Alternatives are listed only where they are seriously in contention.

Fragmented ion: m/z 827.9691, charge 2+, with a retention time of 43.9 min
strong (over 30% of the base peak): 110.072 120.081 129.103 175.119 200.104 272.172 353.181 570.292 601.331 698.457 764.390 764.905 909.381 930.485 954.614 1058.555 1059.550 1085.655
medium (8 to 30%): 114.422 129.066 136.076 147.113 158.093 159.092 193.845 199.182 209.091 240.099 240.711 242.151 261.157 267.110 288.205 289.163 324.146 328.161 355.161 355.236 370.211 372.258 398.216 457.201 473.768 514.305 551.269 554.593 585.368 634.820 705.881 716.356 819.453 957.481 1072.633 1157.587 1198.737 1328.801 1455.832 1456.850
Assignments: 158.093 y_1-NH3, 175.119 y_1, 200.104 b_2, 272.172 y_2, 328.161 b_3, 457.201 b_4, 570.292 b_5, 585.368 y_5, 698.457 y_6, 819.453 precursor-NH3++, 954.614 y_8, 957.481 b_8, 1085.655 y_9, 1157.587 b_10, 1198.737 y_10, 1455.832 y_12
Peptide call: AQQELMKQLSILPR
Probability: 99%
Lower-ranked matches: n/a
Modifications: none
Chemical formula: C72H127N21O21S
Calculated mass: 1653.9236 Da
Intensity explained: 39%
From protein: Rho GTPase-activating protein 25 (ARHGAP25, P42331)
Residues: 269-282
Taxon: Homo sapiens

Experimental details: Material from Homo sapiens was analysed. The protein sample was treated with trypsin for digestion. Fragmentation used: HCD.